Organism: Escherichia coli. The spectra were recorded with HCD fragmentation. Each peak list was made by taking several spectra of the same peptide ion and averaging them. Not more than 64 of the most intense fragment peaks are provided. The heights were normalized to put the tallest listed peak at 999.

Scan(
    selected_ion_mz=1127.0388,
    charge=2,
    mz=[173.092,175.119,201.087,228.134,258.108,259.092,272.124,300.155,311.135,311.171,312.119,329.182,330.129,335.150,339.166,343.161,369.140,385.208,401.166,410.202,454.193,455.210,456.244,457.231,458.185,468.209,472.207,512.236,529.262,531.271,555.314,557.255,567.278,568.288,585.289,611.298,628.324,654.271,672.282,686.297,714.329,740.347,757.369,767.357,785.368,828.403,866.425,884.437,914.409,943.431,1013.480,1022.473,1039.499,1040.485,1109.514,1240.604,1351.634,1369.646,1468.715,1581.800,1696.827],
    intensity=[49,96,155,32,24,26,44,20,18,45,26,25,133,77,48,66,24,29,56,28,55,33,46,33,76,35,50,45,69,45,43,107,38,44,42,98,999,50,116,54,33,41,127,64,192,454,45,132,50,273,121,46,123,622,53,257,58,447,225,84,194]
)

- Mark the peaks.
  628.324 y5; 1040.485 y9; 828.403 y7; 1369.646 y12; 943.431 y8; 1240.604 y11; 1468.715 y13; 1696.827 y15; 785.368 b8; 201.087 b2; 330.129 b3; 884.437 b9; 757.369 y6; 1013.480 b10; 672.282 b7; 557.255 b6; 611.298 y5-NH3; 175.119 y1; 1581.800 y14; 335.150 y2; 458.185 b5; 529.262 a6; 343.161 int AGVD; 767.357 b8-H2O; 1351.634 y12-H2O; 401.166 b4; 1109.514 y10-H2O; 654.271 b7-H2O; 173.092 a2; 1022.473 y9-H2O; 866.425 b9-H2O; 531.271 y4; 272.124 int GVD; 740.347 y6-NH3; 457.231 int DLVE; 228.134 int AGV; 385.208 int GVDL; 312.119 b3-H2O; 259.092 int EE; 258.108 int EAG

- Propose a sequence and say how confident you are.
  AEEAGVDLVEISPN(deam)AEPPVC(cam)R (secure, 99%)

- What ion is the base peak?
  It is y5 at m/z 628.324: the last 5 residues (PPVCR), charge 1+.

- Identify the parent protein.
  Translation initiation factor IF-3 (infC, P0A707), residues 46 to 66.